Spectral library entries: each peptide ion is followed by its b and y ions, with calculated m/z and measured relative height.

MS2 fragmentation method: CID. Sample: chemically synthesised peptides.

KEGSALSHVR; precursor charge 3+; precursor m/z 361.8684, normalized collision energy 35
[158.087] 4 <b3 2+>,
[175.119] 32 <y1>,
[201.603] 4 <b4 2+>,
[206.127] 35 <y3 2+>,
[237.121] 3 <b5 2+>,
[249.643] 55 <y4 2+>,
[258.145] 4 <b2>,
[274.187] 38 <y2>,
[293.663] 2 <b6 2+>,
[306.185] 19 <y5 2+>,
[315.166] 4 <b3>,
[337.179] 8 <b7 2+>,
[385.219] 11 <y7 2+>,
[402.198] 5 <b4>,
[405.709] 13 <b8 2+>,
[411.246] 56 <y3>,
[413.730] 62 <y8 2+>,
[455.243] 7 <b9 2+>,
[473.235] 42 <b5>,
[478.251] 100 <y9 2+>,
[498.278] 99 <y4>,
[586.320] 16 <b6>,
[611.362] 13 <y5>,
[673.352] 5 <b7>,
[682.399] 4 <y6>,
[769.432] 1 <y7>,
[810.410] 1 <b8>,
[826.453] 1 <y8>

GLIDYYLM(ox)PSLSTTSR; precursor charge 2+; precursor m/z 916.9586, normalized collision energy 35
[262.151] 1 <y2>,
[284.197] 1 <b3>,
[363.199] 1 <y3>,
[399.224] 1 <b4>,
[464.246] 2 <y4>,
[498.245] 1 <y9 2+>,
[551.278] 8 <y5>,
[554.787] 1 <y10 2+>,
[562.287] 3 <b5>,
[636.319] 1 <y11 2+>,
[664.362] 2 <y6>,
[717.850] 2 <y12 2+>,
[725.350] 9 <b6>,
[751.394] 2 <y7>,
[775.364] 1 <y13 2+>,
[831.906] 2 <y14 2+>,
[838.435] 10 <b7>,
[848.447] 100 <y8>,
[985.470] 40 <b8>,
[995.483] 24 <y9>,
[1082.523] 1 <b9>,
[1108.567] 19 <y10>,
[1169.555] 1 <b10>,
[1271.630] 13 <y11>,
[1282.639] 5 <b11>,
[1369.671] 2 <b12>,
[1434.693] 4 <y12>,
[1470.719] 1 <b13>,
[1549.720] 2 <y13>,
[1571.766] 1 <b14>,
[1658.798] 1 <b15>,
[1662.804] 1 <y14>,
[1775.888] 1 <y15>

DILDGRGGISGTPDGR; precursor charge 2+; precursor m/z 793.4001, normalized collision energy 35
[229.118] 1 <b2>,
[232.140] 16 <y2>,
[342.202] 1 <b3>,
[347.167] 2 <y3>,
[430.217] 1 <y9 2+>,
[444.220] 5 <y4>,
[449.243] 1 <b9 2+>,
[457.229] 1 <b4>,
[514.251] 2 <b5>,
[521.270] 1 <b11 2+>,
[536.778] 1 <y11 2+>,
[545.268] 2 <y5>,
[565.289] 100 <y12 2+>,
[602.289] 4 <y6>,
[620.320] 2 <b13 2+>,
[622.803] 4 <y13 2+>,
[670.352] 7 <b6>,
[677.833] 1 <b14 2+>,
[679.345] 5 <y14 2+>,
[689.321] 5 <y7>,
[706.344] 5 <b15 2+>,
[727.373] 7 <b7>,
[735.887] 81 <y15 2+>,
[784.395] 59 <b8>,
[802.405] 2 <y8>,
[859.427] 2 <y9>,
[897.479] 3 <b9>,
[916.448] 9 <y10>,
[984.511] 18 <b10>,
[1041.532] 2 <b11>,
[1072.549] 1 <y11>,
[1129.571] 1 <y12>,
[1142.580] 8 <b12>,
[1239.633] 8 <b13>,
[1244.598] 1 <y13>,
[1354.660] 70 <b14>,
[1357.682] 1 <y14>,
[1411.681] 5 <b15>

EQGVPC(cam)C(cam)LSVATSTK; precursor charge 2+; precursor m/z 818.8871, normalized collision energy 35
[248.160] 1 <y2>,
[258.108] 1 <b2>,
[315.130] 1 <b3>,
[335.193] 1 <y3>,
[414.198] 6 <b4>,
[436.240] 2 <y4>,
[507.277] 3 <y5>,
[511.251] 1 <b5>,
[563.765] 1 <y10 2+>,
[606.346] 1 <y6>,
[612.292] 51 <y11 2+>,
[661.826] 1 <y12 2+>,
[671.282] 1 <b6>,
[690.336] 2 <y13 2+>,
[693.378] 4 <y7>,
[754.366] 1 <y14 2+>,
[806.462] 2 <y8>,
[831.312] 1 <b7>,
[944.396] 1 <b8>,
[966.492] 2 <y9>,
[1031.428] 1 <b9>,
[1126.523] 1 <y10>,
[1130.497] 1 <b10>,
[1201.534] 1 <b11>,
[1223.576] 100 <y11>,
[1302.582] 1 <b12>,
[1322.644] 1 <y12>,
[1379.666] 2 <y13>,
[1389.614] 1 <b13>,
[1490.661] 1 <b14>,
[1507.724] 1 <y14>

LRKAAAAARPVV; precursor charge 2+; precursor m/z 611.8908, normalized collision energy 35
[217.155] 2 <y2>,
[270.192] 11 <b2>,
[314.207] 13 <y3>,
[341.722] 2 <b7 2+>,
[342.214] 2 <y7 2+>,
[377.732] 1 <y8 2+>,
[398.287] 5 <b3>,
[455.291] 100 <b9 2+>,
[469.325] 1 <b4>,
[470.309] 9 <y4>,
[477.298] 8 <y10 2+>,
[503.817] 4 <b10 2+>,
[540.362] 7 <b5>,
[541.346] 8 <y5>,
[553.351] 52 <b11 2+>,
[555.349] 8 <y11 2+>,
[682.436] 5 <b7>,
[683.420] 13 <y7>,
[753.473] 9 <b8>,
[754.457] 19 <y8>,
[825.494] 27 <y9>,
[909.574] 4 <b9>,
[953.589] 46 <y10>

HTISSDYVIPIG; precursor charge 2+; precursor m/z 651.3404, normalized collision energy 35
[189.123] 1 <y2>,
[239.114] 1 <b2>,
[286.176] 57 <y3>,
[352.198] 1 <b3>,
[399.260] 6 <y4>,
[439.230] 1 <b4>,
[452.214] 1 <b8 2+>,
[498.329] 1 <y5>,
[508.756] 3 <b9 2+>,
[526.262] 1 <b5>,
[557.282] 7 <b10 2+>,
[613.824] 17 <b11 2+>,
[661.392] 1 <y6>,
[776.419] 1 <y7>,
[804.352] 1 <b7>,
[863.451] 1 <y8>,
[903.421] 7 <b8>,
[950.483] 1 <y9>,
[1016.505] 100 <b9>,
[1063.567] 1 <y10>,
[1113.557] 1 <b10>,
[1164.615] 1 <y11>

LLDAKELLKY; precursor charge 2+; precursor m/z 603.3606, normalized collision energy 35
[182.081] 3 <y1>,
[227.175] 16 <b2>,
[271.171] 1 <b5 2+>,
[310.176] 23 <y2>,
[333.197] 1 <y5 2+>,
[342.202] 16 <b3>,
[392.234] 1 <b7 2+>,
[397.245] 2 <y6 2+>,
[413.239] 6 <b4>,
[423.260] 7 <y3>,
[432.763] 11 <y7 2+>,
[490.277] 46 <y8 2+>,
[512.824] 24 <b9 2+>,
[536.344] 6 <y4>,
[541.334] 4 <b5>,
[546.819] 30 <y9 2+>,
[665.387] 12 <y5>,
[670.377] 27 <b6>,
[783.461] 25 <b7>,
[793.482] 14 <y6>,
[864.519] 20 <y7>,
[896.545] 100 <b8>,
[979.546] 55 <y8>,
[1024.640] 7 <b9>,
[1092.630] 3 <y9>

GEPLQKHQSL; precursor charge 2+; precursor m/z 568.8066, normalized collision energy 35
[187.071] 1 <b2>,
[219.134] 1 <y2>,
[284.124] 1 <b3>,
[327.184] 1 <b6 2+>,
[347.193] 2 <y3>,
[370.706] 1 <y6 2+>,
[395.714] 1 <b7 2+>,
[397.208] 1 <b4>,
[427.248] 1 <y7 2+>,
[459.743] 13 <b8 2+>,
[475.775] 100 <y8 2+>,
[484.251] 4 <y4>,
[503.259] 8 <b9 2+>,
[525.267] 2 <b5>,
[540.296] 1 <y9 2+>,
[612.346] 5 <y5>,
[653.362] 1 <b6>,
[740.405] 6 <y6>,
[790.421] 1 <b7>,
[853.489] 1 <y7>,
[918.479] 1 <b8>,
[950.542] 4 <y8>,
[1005.511] 1 <b9>